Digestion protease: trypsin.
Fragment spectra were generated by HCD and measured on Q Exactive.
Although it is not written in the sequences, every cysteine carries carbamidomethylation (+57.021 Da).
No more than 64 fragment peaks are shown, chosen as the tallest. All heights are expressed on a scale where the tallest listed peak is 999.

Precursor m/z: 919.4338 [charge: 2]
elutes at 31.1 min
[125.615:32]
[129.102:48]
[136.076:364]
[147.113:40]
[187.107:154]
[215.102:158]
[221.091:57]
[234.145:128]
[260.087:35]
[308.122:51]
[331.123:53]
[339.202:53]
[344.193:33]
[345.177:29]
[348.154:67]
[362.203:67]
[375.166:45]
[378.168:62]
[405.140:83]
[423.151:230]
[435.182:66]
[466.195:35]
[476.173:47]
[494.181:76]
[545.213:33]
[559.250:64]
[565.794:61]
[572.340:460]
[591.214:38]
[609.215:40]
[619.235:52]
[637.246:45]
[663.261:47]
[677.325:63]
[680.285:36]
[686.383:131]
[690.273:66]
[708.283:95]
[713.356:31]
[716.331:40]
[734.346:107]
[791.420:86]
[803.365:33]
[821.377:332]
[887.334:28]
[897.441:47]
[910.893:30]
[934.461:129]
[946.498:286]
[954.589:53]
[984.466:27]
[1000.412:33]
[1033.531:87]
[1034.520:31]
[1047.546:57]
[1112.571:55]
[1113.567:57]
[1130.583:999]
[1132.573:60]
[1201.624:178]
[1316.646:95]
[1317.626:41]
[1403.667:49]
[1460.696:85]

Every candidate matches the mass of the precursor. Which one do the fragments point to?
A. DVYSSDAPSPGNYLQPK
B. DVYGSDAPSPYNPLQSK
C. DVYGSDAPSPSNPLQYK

B
How many b and y ions match? 4 for A, 18 for B and 14 for C.

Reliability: 0.99
Peaks accounted for:
129.102,y1-H2O
136.076,imm. Y
147.113,y1
187.107,a2
215.102,b2
221.091,internal YG
234.145,y2
260.087,internal GSD
308.122,internal YGS
331.123,internal GSDA
339.202,internal PLQ
344.193,y3-H2O
345.177,y3-NH3
348.154,internal SPY
362.203,y3
375.166,internal PYN
378.168,b3
423.151,internal YGSD
435.182,b4
559.250,internal PSPYN
565.794,y10++
572.340,y5
619.235,b6-H2O
637.246,b6
680.285,a7
686.383,y6
690.273,b7-H2O
708.283,b7
713.356,internal PYNPLQ
946.498,y8
1033.531,y9
1112.571,y10-H2O
1113.567,y10-H2O iso1
1130.583,y10
1201.624,y11
1316.646,y12
1403.667,y13
1460.696,y14